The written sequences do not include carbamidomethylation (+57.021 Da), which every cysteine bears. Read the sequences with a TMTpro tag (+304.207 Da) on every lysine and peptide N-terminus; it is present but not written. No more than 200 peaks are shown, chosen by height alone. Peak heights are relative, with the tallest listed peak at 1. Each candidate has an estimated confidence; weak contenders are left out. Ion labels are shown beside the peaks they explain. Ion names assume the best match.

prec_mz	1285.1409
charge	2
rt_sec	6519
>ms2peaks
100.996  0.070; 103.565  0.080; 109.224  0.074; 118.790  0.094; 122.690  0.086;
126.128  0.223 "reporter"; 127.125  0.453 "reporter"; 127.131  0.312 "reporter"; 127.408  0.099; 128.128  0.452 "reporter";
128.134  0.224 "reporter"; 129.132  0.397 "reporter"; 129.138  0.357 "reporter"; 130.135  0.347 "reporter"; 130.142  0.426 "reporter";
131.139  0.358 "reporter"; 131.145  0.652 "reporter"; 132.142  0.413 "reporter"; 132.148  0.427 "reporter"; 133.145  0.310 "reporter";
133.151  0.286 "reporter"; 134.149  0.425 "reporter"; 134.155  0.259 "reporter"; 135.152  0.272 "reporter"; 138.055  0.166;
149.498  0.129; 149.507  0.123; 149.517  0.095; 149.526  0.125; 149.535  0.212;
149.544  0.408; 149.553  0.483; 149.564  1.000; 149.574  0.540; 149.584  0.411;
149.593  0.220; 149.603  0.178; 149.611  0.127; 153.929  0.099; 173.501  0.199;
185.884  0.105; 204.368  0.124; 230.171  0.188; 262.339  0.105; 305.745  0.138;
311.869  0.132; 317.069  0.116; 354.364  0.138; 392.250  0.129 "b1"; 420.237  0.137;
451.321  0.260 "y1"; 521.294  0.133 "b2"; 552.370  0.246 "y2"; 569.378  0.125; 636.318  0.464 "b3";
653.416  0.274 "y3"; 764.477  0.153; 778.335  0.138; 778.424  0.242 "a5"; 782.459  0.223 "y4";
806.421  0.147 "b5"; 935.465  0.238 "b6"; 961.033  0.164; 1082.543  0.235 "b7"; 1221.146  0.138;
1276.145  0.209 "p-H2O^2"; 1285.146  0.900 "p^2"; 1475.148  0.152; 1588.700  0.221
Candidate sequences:
  SEN(deam)GLEFTSSGSANTETTK 99%
Chemical formula: C95[13C]14H175N23[15N]4O43
Monoisotopic mass: 2568.2688 Da
Precursor error: -0.6 ppm
Intensity explained: 59%
Protein: Non-selective voltage-gated ion channel VDAC1 (Vdac1, Q60932)
Protein positions: 48-66
Observed mass: 2568.267 Da
Stretches of unproven order: G4-L5, T8-T15

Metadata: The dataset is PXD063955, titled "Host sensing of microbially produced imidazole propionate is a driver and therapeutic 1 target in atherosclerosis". The origin of the sample is Mus musculus. The protein sample was treated with trypsin for digestion. Instrument and fragmentation method: Orbitrap Fusion, HCD.